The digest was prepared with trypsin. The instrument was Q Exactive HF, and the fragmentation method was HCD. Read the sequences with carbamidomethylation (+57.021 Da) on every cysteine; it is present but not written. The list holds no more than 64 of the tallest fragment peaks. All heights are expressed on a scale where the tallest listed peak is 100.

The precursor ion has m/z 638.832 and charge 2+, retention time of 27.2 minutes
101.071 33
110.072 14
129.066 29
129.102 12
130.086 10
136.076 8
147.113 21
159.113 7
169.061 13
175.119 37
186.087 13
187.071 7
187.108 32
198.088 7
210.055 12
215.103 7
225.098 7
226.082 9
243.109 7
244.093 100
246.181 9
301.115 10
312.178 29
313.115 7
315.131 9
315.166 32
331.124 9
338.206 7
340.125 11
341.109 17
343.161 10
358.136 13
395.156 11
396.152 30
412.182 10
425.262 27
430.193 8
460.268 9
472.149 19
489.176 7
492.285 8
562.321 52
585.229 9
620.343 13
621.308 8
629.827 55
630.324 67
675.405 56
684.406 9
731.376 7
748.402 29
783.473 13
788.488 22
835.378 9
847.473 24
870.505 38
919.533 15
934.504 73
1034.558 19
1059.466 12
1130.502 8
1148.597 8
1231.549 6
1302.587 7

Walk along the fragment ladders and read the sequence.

Charge 2+ and m/z 638.832 put the neutral mass of the precursor at 1275.649 Da.

y ions read from the C-terminal end; the starting point is water plus a proton (19.018):
y1 175.119: +156.101 = R
y2 312.178: +137.059 = H
y3 425.262: +113.084 = L/I
y4 562.321: +137.059 = H
y5 675.405: +113.084 = L/I
y6 788.488: +113.083 = L/I
y7 919.533: +131.045 = M
y8 1034.558: +115.025 = D
y9 1148.597: +114.039 = N
Beyond the last y ion, up to the whole peptide (MH+): 128.06 = Q

Start at 1.007 (a proton) and follow the b series from the N-terminus:
b2 243.109: +242.102 = a gap that could be N + Q
b3 358.136: +115.027 = D
b4 489.176: +131.040 = M

The matching peptide is QNDMILHLHR; 1275.651 Da is its calculated mass. Caveat: nothing in these steps tells L from I.

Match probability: 99%
Peak labels: 630.324: prec-NH3++, 675.405: y5+, 629.827: prec-H2O++, 562.321: y4+, 175.119: y1+, 101.071: a1+, 312.178: y2+, 425.262: y3+, 788.488: y6+, 472.149: b4-NH3+, 1034.558: y8+, 341.109: b3-NH3+, 919.533: y7+, 110.072: H immonium, 358.136: b3+, 340.125: b3-H2O+, 226.082: b2-NH3+, 460.268: y7++, 585.229: b5-NH3+, 835.378: b7-NH3+, 1148.597: y9+, 243.109: b2+, 225.098: b2-H2O+, 489.176: b4+, 338.206: y5++